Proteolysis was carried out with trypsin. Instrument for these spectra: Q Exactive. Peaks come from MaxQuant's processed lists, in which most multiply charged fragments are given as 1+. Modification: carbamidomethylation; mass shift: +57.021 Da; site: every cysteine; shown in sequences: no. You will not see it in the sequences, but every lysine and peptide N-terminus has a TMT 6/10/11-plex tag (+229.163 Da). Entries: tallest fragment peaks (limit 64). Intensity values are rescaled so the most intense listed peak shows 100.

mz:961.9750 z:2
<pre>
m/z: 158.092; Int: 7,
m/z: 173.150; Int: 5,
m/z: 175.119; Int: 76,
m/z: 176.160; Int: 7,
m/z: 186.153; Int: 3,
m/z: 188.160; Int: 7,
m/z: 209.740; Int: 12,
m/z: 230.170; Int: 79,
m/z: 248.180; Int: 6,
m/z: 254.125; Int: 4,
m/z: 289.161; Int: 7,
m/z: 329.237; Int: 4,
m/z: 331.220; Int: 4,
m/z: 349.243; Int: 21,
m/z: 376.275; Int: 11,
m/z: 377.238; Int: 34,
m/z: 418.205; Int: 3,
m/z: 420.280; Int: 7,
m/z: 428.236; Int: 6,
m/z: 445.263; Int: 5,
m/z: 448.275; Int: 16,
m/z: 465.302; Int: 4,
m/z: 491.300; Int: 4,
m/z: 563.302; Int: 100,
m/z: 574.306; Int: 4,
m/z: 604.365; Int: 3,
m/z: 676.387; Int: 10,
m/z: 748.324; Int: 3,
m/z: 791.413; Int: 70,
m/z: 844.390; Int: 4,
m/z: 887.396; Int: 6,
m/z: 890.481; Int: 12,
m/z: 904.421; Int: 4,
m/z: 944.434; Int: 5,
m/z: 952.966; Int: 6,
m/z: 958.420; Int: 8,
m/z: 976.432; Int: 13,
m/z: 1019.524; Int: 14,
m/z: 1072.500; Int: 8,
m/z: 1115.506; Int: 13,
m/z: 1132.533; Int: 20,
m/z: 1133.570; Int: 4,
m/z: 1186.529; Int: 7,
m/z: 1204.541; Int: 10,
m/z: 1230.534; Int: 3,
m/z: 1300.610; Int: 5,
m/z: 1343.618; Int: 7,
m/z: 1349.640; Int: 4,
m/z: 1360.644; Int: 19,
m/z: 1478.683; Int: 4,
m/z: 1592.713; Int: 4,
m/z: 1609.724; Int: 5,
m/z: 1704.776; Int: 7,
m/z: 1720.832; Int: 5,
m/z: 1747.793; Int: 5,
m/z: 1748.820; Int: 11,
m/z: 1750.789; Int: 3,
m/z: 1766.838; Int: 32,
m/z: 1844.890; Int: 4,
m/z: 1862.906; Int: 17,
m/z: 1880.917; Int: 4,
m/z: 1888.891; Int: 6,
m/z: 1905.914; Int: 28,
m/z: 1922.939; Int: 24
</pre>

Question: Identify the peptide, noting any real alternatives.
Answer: FADIDVENSEENRR
ID confidence: firm, 99%

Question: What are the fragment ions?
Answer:
175.119  y(1)
331.220  y(2)
445.263  y(3)
574.306  y(4)
904.421  y(7)
1132.533  y(9)
1360.644  y(11)
377.238  b(1)
448.275  b(2)
563.302  b(3)
676.387  b(4)
791.413  b(5)
890.481  b(6)
1019.524  b(7)
1133.570  b(8)
1349.640  b(10)
1478.683  b(11)
1592.713  b(12)
1748.820  b(13)
158.092  y(1)-17
428.236  y(3)-17
887.396  y(7)-17
1115.506  y(9)-17
1230.534  y(10)-17
1343.618  y(11)-17
349.243  a(1)
420.280  a(2)
1720.832  a(13)
952.966  prec-18(2+)
1922.939  prec
230.170  cleaved tag

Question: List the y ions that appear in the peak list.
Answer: y1, y2, y3, y4, y7, y9 and y11.

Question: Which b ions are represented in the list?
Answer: b1, b2, b3, b4, b5, b6, b7, b8, b10, b11, b12 and b13.

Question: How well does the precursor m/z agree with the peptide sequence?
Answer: That is an error of +1.1 ppm, since the calculated m/z is 961.9739.